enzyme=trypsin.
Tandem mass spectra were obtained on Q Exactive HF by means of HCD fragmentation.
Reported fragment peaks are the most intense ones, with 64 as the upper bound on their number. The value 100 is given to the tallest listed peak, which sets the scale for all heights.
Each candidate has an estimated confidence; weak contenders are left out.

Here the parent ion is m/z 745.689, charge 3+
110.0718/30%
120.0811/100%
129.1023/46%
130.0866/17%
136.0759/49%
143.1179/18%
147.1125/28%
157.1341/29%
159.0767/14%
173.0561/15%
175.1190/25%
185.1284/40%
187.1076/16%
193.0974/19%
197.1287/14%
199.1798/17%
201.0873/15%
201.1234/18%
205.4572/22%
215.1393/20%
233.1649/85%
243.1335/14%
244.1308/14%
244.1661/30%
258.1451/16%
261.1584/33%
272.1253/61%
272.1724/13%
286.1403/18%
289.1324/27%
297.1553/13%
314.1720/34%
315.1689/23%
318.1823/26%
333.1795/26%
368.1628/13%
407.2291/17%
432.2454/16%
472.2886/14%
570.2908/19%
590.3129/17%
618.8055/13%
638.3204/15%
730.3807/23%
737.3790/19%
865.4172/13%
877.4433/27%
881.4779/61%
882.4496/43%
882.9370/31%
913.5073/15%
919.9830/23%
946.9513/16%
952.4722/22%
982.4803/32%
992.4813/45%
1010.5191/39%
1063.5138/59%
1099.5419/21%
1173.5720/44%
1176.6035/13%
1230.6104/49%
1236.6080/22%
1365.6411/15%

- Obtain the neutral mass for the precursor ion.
  Using (m/z − 1.00728) × 3, the mass is 2234.045 Da.

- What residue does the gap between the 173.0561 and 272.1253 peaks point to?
  A residue mass of 99.0684, that of valine (V), matches the observed gap of 99.0692.

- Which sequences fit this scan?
  GDVAEGDLIEHFSQFGTVE(cam)K, 0.90

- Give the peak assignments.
  110.0718 -> imm. H, 120.0811 -> imm. F, 129.1023 -> y1-H2O, 130.0866 -> y1-NH3, 147.1125 -> y1, 173.0561 -> b2, 244.1308 -> a3, 258.1451 -> y4-H2O++, 272.1253 -> b3, 286.1403 -> internal-DVA, 315.1689 -> y2-H2O, 333.1795 -> y2, 432.2454 -> y3, 590.3129 -> y5, 618.8055 -> y10++, 737.3790 -> y6, 882.4496 -> y15++, 946.9513 -> y16++, 952.4722 -> y8, 982.4803 -> y17++, 1099.5419 -> y9, 1236.6080 -> y10, 1365.6411 -> y11

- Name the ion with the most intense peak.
  m/z 120.0811 is imm. F: the immonium ion of phenylalanine.

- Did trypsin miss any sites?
  None.